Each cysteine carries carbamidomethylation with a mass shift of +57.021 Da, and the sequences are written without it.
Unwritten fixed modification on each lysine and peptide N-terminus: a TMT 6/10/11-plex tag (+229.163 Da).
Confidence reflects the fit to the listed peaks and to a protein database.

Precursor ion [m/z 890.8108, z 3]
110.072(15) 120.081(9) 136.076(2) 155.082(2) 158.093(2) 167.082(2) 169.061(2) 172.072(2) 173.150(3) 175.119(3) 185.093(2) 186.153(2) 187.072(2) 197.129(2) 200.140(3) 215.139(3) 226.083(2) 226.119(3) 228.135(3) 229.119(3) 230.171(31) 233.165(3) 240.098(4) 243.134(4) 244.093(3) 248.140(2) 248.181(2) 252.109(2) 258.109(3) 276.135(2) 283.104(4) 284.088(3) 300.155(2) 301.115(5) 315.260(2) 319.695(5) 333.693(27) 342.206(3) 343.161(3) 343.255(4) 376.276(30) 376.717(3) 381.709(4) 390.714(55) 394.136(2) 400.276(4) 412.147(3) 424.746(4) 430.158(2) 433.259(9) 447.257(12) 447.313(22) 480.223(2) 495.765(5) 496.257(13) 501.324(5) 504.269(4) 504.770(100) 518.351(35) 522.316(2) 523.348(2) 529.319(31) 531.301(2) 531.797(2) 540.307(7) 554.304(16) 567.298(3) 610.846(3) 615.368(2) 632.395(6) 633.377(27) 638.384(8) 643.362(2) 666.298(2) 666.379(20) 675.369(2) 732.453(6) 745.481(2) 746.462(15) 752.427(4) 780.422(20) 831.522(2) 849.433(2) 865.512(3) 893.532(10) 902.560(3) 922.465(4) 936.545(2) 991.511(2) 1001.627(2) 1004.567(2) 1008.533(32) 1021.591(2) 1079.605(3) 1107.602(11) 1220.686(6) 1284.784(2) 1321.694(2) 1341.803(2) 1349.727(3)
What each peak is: immonium H (110.072), immonium F (120.081), int. GE-H2O (169.061), int. GN (172.072), int. GE (187.072), int. NI-CO (200.140), int. LE-CO (215.139), int. NE-H2O (226.083), int. NI (228.135), int. IN(deam) (229.119), intact tag (230.171), int. EQ-H2O (240.098), int. LE (243.134), int. NE (244.093), int. QF-CO (248.140), int. HN (252.109), int. EQ (258.109), int. QF (276.135), int. EGN-H2O (283.104), int. LEG (300.155), int. EGN (301.115), a1 (315.260), b4++ (333.693), int. VLE (342.206), int. NIN(deam) (343.161), b1 (343.255), y1 (376.276), b5-H2O++ (381.709), b5++ (390.714), b2 (400.276), int. EGNE (430.158), b6++ (447.257), y2 (447.313), int. HNIN(deam) (480.223), b7-H2O++ (495.765), b7-NH3++ (496.257), a3 (501.324), b7++ (504.770), y3 (518.351), b3 (529.319), b8++ (554.304), b9++ (610.846), y4-H2O (615.368), y4 (633.377), a4 (638.384), b4 (666.379), b10++ (675.369), y5 (746.462), a5 (752.427), b5 (780.422), b7-NH3 (991.511), y7-NH3 (1004.567), b7 (1008.533), y7 (1021.591), a8 (1079.605), b8 (1107.602), b9 (1220.686), y10 (1321.694), b10 (1349.727)
Putative IDs: {"LGEHNIN(deam)VLEGNEQFIDAAK": "99%"}
Mods: deamidation on N7
Formula: C112[13C]8H190N28[15N]2O38
Intensity explained: 84%
Backbone bonds with an ion: 16 of 19

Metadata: Taxonomy: Mus musculus. The sample: strain: C57BL/6J; material: pancreatic islets.